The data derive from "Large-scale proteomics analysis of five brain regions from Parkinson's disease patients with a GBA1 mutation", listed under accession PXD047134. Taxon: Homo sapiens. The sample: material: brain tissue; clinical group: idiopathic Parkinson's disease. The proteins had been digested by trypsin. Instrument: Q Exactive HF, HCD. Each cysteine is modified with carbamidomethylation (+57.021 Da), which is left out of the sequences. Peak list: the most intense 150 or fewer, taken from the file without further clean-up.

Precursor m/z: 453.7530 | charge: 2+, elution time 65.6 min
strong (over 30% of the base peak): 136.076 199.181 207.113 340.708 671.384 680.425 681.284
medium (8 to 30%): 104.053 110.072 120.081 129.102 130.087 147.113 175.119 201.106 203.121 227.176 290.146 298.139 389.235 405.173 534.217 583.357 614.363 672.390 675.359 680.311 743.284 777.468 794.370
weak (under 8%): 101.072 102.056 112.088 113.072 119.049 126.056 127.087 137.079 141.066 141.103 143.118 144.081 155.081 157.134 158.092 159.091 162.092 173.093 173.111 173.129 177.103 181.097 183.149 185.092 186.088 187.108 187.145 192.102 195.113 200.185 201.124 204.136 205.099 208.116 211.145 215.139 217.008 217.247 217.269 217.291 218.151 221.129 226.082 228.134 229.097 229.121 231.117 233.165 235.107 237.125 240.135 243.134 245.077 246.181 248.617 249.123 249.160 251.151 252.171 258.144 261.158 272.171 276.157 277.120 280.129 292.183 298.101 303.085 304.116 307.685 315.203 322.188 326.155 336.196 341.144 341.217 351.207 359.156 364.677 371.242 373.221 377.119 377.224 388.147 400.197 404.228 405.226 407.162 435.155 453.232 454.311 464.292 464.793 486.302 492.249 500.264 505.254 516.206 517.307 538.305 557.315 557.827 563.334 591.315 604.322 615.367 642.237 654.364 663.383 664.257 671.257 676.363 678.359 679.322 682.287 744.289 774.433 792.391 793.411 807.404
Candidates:
1. LITSDMVK - confident
Precursor error: +2.5 ppm; Intensity explained: 19%; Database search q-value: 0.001; Source protein: Bifunctional methylenetetrahydrofolate dehydrogenase/cyclohydrolase 2, mitochondrial (MTHFD2L, Q9H903); Residues: 273-280; Neutral mass: 905.491 Da; Order not shown by the fragments: none
Peak labels:
m/z 104.053: M immonium
m/z 129.102: y_1-H2O
m/z 130.087: y_1-NH3
m/z 147.113: y_1
m/z 199.181: a_2
m/z 200.185: a_2 M+1
m/z 227.176: b_2
m/z 246.181: y_2
m/z 290.146: y_5++
m/z 377.224: y_3
m/z 492.249: y_4
m/z 793.411: y_7
Likely also present: IIFEDDR [z=2] - y_1 175.119, y_3 405.173, y_4 534.217, y_5 681.284, y_6 794.370